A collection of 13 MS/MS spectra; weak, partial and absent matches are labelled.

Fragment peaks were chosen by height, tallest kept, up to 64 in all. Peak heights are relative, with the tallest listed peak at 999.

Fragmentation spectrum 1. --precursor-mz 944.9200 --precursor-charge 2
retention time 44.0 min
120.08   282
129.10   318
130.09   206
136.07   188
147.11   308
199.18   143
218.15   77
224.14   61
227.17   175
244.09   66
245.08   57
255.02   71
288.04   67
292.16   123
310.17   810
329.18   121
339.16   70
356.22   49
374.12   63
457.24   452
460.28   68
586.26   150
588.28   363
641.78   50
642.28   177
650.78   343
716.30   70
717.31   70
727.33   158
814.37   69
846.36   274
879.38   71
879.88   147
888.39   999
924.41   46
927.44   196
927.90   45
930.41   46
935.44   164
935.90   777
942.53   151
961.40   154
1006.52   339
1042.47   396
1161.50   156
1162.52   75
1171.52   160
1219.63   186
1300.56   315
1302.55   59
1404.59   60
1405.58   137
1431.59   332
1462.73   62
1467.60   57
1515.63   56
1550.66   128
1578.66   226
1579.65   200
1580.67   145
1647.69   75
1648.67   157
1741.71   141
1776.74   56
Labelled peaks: 147.11 = y1+ +K; 310.17 = y2+ +Y; 457.24 = y3+ +F; 588.28 = y4+ +M; 717.31 = y5+ +E; 846.36 = y6+ +E; 961.40 = y7+ +D; 1161.50 = y9+ +SL; 1404.59 = y11+ +NE; 1647.69 = y13+ +DQ; 888.39 = y14++ +K; 1579.65 = b13+; 129.10 = y1-H2O+; 130.09 = y1-NH3+; 292.16 = y2-H2O+; 1515.63 = y12-NH3+; 879.38 = y14-H2O++; 879.88 = y14-NH3++; 224.14 = b2-H2O+; 339.16 = b3-H2O+; 642.28 = b11-H2O++; 329.18 = a3+; 935.90 = prec-H2O++; 244.09 = int DQ; 245.08 = int DE; 374.12 = int DEE; 120.08 = immonium F; 136.07 = immonium Y
Suggested sequence: [+42.0106]-AKDQNESLDEEMFYK, probability 0.99
Elemental formula: C81H121N19O31S
Monoisotopic mass: 1887.8197 Da
From protein: Fermitin family homolog 2 (FERMT2, Q96AC1)
Residues: 660-674
Precursor neutral mass: 1887.825 Da
Residues the ladder does not order: D3-Q4, N5-E6, S7-L8

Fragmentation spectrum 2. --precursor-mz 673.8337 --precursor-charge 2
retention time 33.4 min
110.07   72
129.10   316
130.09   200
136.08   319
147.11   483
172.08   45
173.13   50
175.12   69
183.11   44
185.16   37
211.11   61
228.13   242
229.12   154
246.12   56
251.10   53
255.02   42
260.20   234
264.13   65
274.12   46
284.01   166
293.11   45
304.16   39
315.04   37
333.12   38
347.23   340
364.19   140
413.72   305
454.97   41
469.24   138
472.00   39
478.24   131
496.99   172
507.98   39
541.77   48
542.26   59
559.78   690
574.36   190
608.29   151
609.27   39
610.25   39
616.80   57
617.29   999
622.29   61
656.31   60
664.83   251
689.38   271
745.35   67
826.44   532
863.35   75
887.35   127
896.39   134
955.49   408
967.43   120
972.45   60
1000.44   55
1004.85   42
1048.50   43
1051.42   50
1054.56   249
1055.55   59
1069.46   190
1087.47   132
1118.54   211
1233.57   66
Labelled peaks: 147.11 = y1+ +K; 260.20 = y2+ +L; 347.23 = y3+ +S; 574.36 = y5+ +NI; 689.38 = y6+ +D; 826.44 = y7+ +H; 413.72 = y7++; 955.49 = y8+ +E; 478.24 = y8++; 1118.54 = y9+ +Y; 559.78 = y9++; 1233.57 = y10+ +N[+0.9840]; 617.29 = y10++; 229.12 = b2+ +LN[+0.9840]; 887.35 = b7+; 1000.44 = b8+ +I; 1087.47 = b9+ +S; 129.10 = y1-H2O+; 130.09 = y1-NH3+; 469.24 = y8-H2O++; 608.29 = y10-H2O++; 211.11 = b2-H2O+; 1069.46 = b9-H2O+; 364.19 = a3+; 972.45 = a8+; 664.83 = prec-H2O++; 228.13 = int NI; 293.11 = int YE; 110.07 = immonium H; 136.08 = immonium Y
Suggested sequence: LN[+0.9840]YEHDNISLK, probability 0.99
Elemental formula: C59H91N15O21
Monoisotopic mass: 1345.6514 Da
From protein: U3 small nucleolar RNA-associated protein 4 homolog (UTP4, Q969X6)
Residues: 418-428
Precursor neutral mass: 1345.653 Da
Residues the ladder does not order: none

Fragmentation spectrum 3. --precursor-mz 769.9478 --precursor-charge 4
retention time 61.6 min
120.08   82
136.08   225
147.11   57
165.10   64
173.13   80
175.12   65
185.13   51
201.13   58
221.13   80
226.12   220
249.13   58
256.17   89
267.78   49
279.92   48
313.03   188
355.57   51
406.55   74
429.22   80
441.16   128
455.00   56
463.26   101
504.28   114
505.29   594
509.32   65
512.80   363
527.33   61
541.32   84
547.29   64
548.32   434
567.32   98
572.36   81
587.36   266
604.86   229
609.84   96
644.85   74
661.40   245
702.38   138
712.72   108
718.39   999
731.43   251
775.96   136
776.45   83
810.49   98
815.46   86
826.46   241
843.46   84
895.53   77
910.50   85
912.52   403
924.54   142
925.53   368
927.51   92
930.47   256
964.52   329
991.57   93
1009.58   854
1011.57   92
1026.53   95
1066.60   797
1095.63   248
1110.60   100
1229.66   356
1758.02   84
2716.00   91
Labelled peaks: 175.12 = y1+ +R; 587.36 = y5+; 702.38 = y6+ +D; 815.46 = y7+ +L; 912.52 = y8+ +P; 1009.58 = y9+ +P; 505.29 = y9++; 1066.60 = y10+ +G; 1229.66 = y11+ +Y; 991.57 = y19++; 429.22 = b6+; 826.46 = b11+; 925.53 = b12+ +V; 1095.63 = b14+ +VA; 173.13 = int LS-CO; 185.13 = int AL; 201.13 = int LS; 256.17 = int AAL; 136.08 = immonium Y
Suggested sequence: AGAGTAVAGAVVVALLSAALALYGPPLDAVLER, probability 0.90
Elemental formula: C140H234N36O41
Monoisotopic mass: 3075.7332 Da
From protein: ATP-dependent (S)-NAD(P)H-hydrate dehydratase (NAXD, Q8IW45)
Residues: 5-37
Precursor neutral mass: 3075.762 Da
Residues the ladder does not order: A1-A6, V7-V11, V13-A14, L15-L22, A29-E32

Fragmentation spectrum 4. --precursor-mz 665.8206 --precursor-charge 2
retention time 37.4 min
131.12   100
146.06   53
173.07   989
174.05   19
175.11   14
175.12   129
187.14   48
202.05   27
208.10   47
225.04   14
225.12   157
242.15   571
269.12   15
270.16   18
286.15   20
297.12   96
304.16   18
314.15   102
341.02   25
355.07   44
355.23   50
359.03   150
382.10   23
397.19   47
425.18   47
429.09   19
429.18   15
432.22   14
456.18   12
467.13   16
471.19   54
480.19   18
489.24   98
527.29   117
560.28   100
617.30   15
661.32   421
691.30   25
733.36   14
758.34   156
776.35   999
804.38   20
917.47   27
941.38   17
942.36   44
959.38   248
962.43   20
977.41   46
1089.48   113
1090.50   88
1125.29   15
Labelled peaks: 175.12 = y1+ +R; 304.16 = y2+ +E; 432.22 = y3+ +Q; 489.24 = y4+ +G; 560.28 = y5+ +A; 661.32 = y6+ +T; 776.35 = y7+ +D; 962.43 = y8+ +W; 286.15 = y2-H2O+; 758.34 = y7-H2O+; 242.15 = a2+
Suggested sequence: [+42.0106]-VQVWDTAGQER, probability 0.98
Elemental formula: C57H87N17O20
Monoisotopic mass: 1329.6313 Da
From protein: Ras-related protein Rab-33A (RAB33A, Q14088)
Residues: 87-97
Precursor neutral mass: 1329.627 Da
Residues the ladder does not order: V1-V3

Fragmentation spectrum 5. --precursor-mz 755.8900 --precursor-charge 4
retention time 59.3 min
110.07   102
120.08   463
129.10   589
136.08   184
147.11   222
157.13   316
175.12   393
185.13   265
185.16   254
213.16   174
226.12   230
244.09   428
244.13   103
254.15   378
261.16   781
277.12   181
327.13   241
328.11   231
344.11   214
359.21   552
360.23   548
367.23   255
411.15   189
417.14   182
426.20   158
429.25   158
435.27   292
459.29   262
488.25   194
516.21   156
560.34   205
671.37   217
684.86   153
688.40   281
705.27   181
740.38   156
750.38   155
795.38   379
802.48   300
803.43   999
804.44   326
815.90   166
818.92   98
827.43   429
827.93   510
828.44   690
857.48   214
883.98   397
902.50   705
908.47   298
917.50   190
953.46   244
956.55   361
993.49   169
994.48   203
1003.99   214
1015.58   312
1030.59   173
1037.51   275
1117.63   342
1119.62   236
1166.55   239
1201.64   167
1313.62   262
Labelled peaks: 147.11 = y1+ +K; 261.16 = y2+ +N; 360.23 = y3+ +V; 459.29 = y4+ +V; 560.34 = y5+ +T; 688.40 = y6+ +Q; 803.43 = y7+ +D; 902.50 = y8+ +V; 1015.58 = y9+ +L; 857.48 = b7+; 429.25 = b7++; 956.55 = b8+ +V; 1201.64 = b10+ +MN; 953.46 = b16++; 129.10 = y1-H2O+; 244.13 = y2-NH3+; 671.37 = y6-NH3+; 994.48 = b17-NH3++; 327.13 = int NPD; 328.11 = int PDD; 705.27 = int PDDTFE; 110.07 = immonium H; 120.08 = immonium F; 136.08 = immonium Y
Suggested sequence: KTHLYTLVMNPDDTFEVLVDQTVVNK selected as M+1, probability 0.70; alternatively KTHLYTLVMN[+0.9840]PDDTFEVLVDQTVVNK, probability 0.20
The extra dalton could be deamidation or an isotope peak.
From protein: Calmegin (CLGN, O14967)
Residues: 225-250
Precursor neutral mass: 3019.531 Da (M+1 peak)

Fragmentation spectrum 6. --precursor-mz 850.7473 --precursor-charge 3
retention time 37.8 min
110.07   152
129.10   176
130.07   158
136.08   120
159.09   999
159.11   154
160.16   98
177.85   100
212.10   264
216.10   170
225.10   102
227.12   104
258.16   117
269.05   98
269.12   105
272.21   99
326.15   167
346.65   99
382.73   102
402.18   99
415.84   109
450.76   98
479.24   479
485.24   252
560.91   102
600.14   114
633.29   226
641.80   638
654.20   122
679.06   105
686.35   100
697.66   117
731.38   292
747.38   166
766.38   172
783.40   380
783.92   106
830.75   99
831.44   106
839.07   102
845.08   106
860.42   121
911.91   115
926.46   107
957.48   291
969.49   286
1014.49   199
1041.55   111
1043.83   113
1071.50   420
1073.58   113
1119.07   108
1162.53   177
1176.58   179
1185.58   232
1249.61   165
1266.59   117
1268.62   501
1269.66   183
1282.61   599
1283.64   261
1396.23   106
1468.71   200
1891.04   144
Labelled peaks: 860.42 = y7+; 957.48 = y8+ +P; 479.24 = y8++; 1014.49 = y9+ +G; 1071.50 = y10+ +G; 1282.61 = y12+ +PN; 641.80 = y12++; 783.40 = b7+; 969.49 = b8+ +W; 485.24 = b8++; 1268.62 = b11+ +LAD; 633.29 = y12-NH3++; 227.12 = b4-NH3++; 766.38 = b7-NH3+; 845.08 = prec-NH3+++; 212.10 = int PN; 269.12 = int PNG; 326.15 = int PNGG; 159.09 = immonium W
Suggested sequence: [+42.0106]-KIDAAQNWLADPNGGPEGEEQIR, probability 0.90
Elemental formula: C109H168N32O39
Monoisotopic mass: 2549.2146 Da
From protein: Vinculin (VCL, P18206)
Residues: 387-409
Precursor neutral mass: 2549.220 Da
Residues the ladder does not order: K1-N7, L9-D11, P12-N13, E17-R23

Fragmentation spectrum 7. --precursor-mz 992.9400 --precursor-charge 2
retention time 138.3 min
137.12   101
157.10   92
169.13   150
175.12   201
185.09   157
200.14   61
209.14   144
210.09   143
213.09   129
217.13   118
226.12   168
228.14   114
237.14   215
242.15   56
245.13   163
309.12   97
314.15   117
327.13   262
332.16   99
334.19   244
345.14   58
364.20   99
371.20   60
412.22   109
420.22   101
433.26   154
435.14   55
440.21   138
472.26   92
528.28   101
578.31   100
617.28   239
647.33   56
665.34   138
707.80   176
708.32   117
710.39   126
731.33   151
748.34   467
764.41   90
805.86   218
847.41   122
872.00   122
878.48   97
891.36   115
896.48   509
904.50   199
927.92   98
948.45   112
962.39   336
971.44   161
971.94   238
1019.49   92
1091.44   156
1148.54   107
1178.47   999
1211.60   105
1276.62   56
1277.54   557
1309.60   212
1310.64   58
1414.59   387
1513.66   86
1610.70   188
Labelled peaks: 175.12 = y1+ +R; 617.28 = y5+; 731.33 = y6+ +N; 891.36 = y7+ +C[+57.0215]; 962.39 = y8+ +A; 1091.44 = y9+ +E; 1178.47 = y10+ +S; 1277.54 = y11+ +V; 1414.59 = y12+ +H; 707.80 = y12++; 1513.66 = y13+ +V; 1610.70 = y14+ +P; 805.86 = y14++; 927.92 = y16++ +PF; 748.34 = y13-H2O++; 210.09 = b2-H2O+; 209.14 = int VH-CO; 217.13 = int PF-CO; 237.14 = int VH; 245.13 = int PF; 334.19 = int PVH; 433.26 = int PVHV; 578.31 = int PFPVH
Suggested sequence: [+43.0058]-SPFPVHVSEAC[+57.0215]NPNAC[+57.0215]R, probability 0.99
Elemental formula: C82H125N27O27S2
Monoisotopic mass: 1983.8680 Da
From protein: Filamin-C (FLNC, Q14315)
Residues: 462-478
Precursor neutral mass: 1983.865 Da
Residues the ladder does not order: P2-F3, P13-C16

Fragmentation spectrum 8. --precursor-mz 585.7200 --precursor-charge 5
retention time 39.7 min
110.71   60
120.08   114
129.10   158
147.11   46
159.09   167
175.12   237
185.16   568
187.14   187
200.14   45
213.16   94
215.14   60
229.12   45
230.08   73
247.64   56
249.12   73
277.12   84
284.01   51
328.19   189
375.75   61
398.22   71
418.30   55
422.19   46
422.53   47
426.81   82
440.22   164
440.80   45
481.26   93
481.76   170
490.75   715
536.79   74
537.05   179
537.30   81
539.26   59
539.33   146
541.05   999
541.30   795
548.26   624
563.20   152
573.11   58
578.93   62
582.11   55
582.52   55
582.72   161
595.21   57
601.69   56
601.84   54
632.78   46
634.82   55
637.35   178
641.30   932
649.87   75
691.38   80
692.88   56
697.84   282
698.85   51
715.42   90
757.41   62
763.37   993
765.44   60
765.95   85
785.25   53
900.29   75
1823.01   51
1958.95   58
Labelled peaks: 175.12 = y1+ +R; 247.64 = y3++ +RY; 440.22 = y7++; 490.75 = y8++ +T; 548.26 = y9++ +D; 641.30 = y10++ +W; 697.84 = y11++ +I; 215.14 = b2+ +TI; 763.37 = b6+; 765.44 = b12++; 539.26 = y9-H2O++; 632.78 = y10-NH3++; 187.14 = a2+; 582.11 = prec-NH3^5; 230.08 = int ND; 159.09 = immonium W
Suggested sequence: TIYRNDKRIKLQIWDTAGQERYR selected as M+1, probability 0.90
Elemental formula: C129H207N41O37
Monoisotopic mass: 2922.5577 Da
From protein: Ras-related protein Rab-3A (RAB3A, P20336)
Residues: 63-85
Precursor neutral mass: 2923.564 Da (M+1 peak)
Residues the ladder does not order: T1-I2, Y3-D6, K7-Q12, A17-E20, R21-Y22

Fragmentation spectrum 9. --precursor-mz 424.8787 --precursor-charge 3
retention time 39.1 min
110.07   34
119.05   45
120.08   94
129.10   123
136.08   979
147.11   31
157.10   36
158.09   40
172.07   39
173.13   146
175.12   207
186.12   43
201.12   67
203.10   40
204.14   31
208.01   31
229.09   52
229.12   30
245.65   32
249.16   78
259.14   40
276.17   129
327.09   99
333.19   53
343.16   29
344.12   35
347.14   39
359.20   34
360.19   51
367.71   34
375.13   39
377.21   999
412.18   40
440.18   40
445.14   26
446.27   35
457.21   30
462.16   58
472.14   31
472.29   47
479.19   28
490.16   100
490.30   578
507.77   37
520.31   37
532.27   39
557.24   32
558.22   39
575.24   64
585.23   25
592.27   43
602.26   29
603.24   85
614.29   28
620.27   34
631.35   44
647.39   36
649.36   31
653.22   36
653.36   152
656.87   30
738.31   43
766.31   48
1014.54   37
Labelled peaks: 175.12 = y1+ +R; 276.17 = y2+ +T; 377.21 = y3+ +T; 490.30 = y4+ +I; 245.65 = y4++; 653.36 = y5+ +Y; 229.12 = b2+ +LD; 343.16 = b3+ +N; 457.21 = b5+ +GG; 620.27 = b6+ +Y; 158.09 = y1-NH3+; 259.14 = y2-NH3+; 359.20 = y3-H2O+; 360.19 = y3-NH3+; 472.29 = y4-H2O+; 440.18 = b5-NH3+; 602.26 = b6-H2O+; 603.24 = b6-NH3+; 766.31 = b7-NH3+; 201.12 = a2+; 592.27 = a6+; 172.07 = int NG; 203.10 = int TT; 229.09 = int NGG; 344.12 = int DNGG; 136.08 = immonium Y
Suggested sequence: LDNGGYYITTR, probability 0.99
Elemental formula: C56H85N15O19
Monoisotopic mass: 1271.6146 Da
Precursor neutral mass: 1271.614 Da
Residues the ladder does not order: L1-D2

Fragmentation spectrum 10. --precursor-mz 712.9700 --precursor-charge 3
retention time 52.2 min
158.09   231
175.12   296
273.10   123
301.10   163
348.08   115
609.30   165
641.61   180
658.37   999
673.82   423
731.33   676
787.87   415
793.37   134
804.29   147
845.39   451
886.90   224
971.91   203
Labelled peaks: 175.12 = y1+ +R; 658.37 = y5+; 609.30 = y9++; 673.82 = y10++ +E; 731.33 = y11++ +D; 787.87 = y12++ +I; 845.39 = y13++ +D; 158.09 = y1-NH3+
Suggested sequence: [+42.0106]-NC[+57.0215]MDIDEC[+57.0215]ERNPLLC[+57.0215]R, probability 0.90
Elemental formula: C83H137N27O31S4
Monoisotopic mass: 2135.8857 Da
From protein: Fibrillin-2 (FBN2, P35556)
Residues: 1155-1170
Precursor neutral mass: 2135.888 Da
Residues the ladder does not order: N1-M3, C8-N11, P12-C15

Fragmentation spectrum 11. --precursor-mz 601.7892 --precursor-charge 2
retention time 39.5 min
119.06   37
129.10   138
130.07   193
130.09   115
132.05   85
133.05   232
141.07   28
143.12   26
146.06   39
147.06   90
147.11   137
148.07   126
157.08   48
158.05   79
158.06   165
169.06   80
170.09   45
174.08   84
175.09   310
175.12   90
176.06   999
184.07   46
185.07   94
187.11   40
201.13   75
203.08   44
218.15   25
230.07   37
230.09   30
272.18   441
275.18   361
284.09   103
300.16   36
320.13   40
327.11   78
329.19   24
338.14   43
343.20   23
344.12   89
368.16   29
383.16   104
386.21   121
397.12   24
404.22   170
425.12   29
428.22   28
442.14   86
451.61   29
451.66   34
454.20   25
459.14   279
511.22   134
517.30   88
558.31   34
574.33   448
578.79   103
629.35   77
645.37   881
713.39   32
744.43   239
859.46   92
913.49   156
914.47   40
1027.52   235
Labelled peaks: 147.11 = y1+ +K; 218.15 = y2+ +A; 275.18 = y3+ +G; 404.22 = y4+ +E; 517.30 = y5+ +L; 574.33 = y6+ +G; 645.37 = y7+ +A; 744.43 = y8+ +V; 859.46 = y9+ +D; 230.09 = b1+ +[+43.0058]-W; 129.10 = y1-H2O+; 130.09 = y1-NH3+; 201.13 = y2-NH3+; 386.21 = y4-H2O+; 327.11 = b2-NH3+; 442.14 = b3-NH3+; 300.16 = int GLE
Suggested sequence: [+43.0058]-WNDVAGLEGAK, probability 0.90
Elemental formula: C52H79N15O18
Monoisotopic mass: 1201.5728 Da
From protein: Vacuolar protein sorting-associated protein 4A (VPS4A, Q9UN37)
Residues: 126-136
Precursor neutral mass: 1201.564 Da
Residues the ladder does not order: none

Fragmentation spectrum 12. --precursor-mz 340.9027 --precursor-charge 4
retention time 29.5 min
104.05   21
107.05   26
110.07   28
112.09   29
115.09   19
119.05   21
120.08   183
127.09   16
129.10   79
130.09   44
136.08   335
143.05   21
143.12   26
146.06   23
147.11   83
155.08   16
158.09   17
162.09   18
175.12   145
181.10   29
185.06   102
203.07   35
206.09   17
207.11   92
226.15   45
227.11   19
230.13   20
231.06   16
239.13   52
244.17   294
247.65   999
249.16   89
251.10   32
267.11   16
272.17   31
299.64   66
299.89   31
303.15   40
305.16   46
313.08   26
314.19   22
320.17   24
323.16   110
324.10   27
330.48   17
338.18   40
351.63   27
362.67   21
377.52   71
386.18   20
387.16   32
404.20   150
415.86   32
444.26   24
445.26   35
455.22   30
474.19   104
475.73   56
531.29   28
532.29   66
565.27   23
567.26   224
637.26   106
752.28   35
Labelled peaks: 175.12 = y1+ +R; 247.65 = y3++ +YR; 305.16 = y4++ +D; 362.67 = y5++ +D; 323.16 = y7+++ +SR; 377.52 = y8+++ +Y; 415.86 = y9+++ +D; 231.06 = b2+ +DD; 637.26 = b5+ +YSR; 752.28 = b6+ +D; 158.09 = y1-NH3+; 314.19 = y2-NH3+; 239.13 = y3-NH3++; 475.73 = y7-NH3++; 203.07 = a2+; 251.10 = int YS; 320.17 = int YR; 387.16 = int RDD; 474.19 = int SRDD; 112.09 = immonium R-NH3; 136.08 = immonium Y
Suggested sequence: DDYSRDDYRR, probability 0.99
Elemental formula: C55H81N19O22
Monoisotopic mass: 1359.5804 Da
From protein: Eukaryotic translation initiation factor 4B (EIF4B, P23588)
Residues: 314-323
Precursor neutral mass: 1359.582 Da
Residues the ladder does not order: S4-R5, Y8-R9

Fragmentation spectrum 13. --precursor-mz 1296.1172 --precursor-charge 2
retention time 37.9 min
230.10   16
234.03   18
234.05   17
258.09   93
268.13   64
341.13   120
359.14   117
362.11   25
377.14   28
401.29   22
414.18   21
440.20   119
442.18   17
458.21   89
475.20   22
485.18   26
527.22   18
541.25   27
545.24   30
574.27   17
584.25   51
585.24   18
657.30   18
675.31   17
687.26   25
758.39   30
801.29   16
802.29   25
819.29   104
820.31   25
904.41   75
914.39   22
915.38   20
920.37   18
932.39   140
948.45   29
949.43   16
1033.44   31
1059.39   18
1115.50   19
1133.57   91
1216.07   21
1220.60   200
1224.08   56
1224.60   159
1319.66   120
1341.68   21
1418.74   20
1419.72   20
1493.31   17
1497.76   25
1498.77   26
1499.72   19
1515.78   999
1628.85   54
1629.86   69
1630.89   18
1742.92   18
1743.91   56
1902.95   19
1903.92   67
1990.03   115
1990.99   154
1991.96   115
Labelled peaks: 401.29 = y3+ +IIR; 948.45 = y7+; 1133.57 = y9+ +GK; 1220.60 = y10+ +S; 1319.66 = y11+ +V; 1418.74 = y12+ +V; 1515.78 = y13+ +P; 758.39 = y13++; 1628.85 = y14+ +I; 1742.92 = y15+ +N; 1902.95 = y16+ +C[+57.0215]; 1224.08 = y21++; 1497.76 = y13-H2O+; 1498.77 = y13-NH3+; 485.18 = b4-H2O+; 584.25 = b5-H2O+; 230.10 = int PC[+57.0215]-CO; 258.09 = int PC[+57.0215]; 341.13 = int PC[+57.0215]T-H2O; 359.14 = int PC[+57.0215]T; 362.11 = int SC[+57.0215]N; 458.21 = int PC[+57.0215]TV; 475.20 = int SC[+57.0215]NI; 545.24 = int PC[+57.0215]TVS; 1629.86 = y14+ M+1
Suggested sequence: [+43.0058]-TPC[+57.0215]TVSC[+57.0215]NIPVVSGKEC[+57.0215]EEIIR, probability 0.99
Elemental formula: C106H179N31O38S3
Monoisotopic mass: 2590.2189 Da
From protein: Fibrinogen beta chain (FGB, P02675)
Residues: 225-246
Precursor neutral mass: 2590.220 Da
Residues the ladder does not order: P2-S6, G14-K15, E16-E19, I20-R22

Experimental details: The sample is from Homo sapiens. Protease for the digest: trypsin. Fragmentation was done with HCD.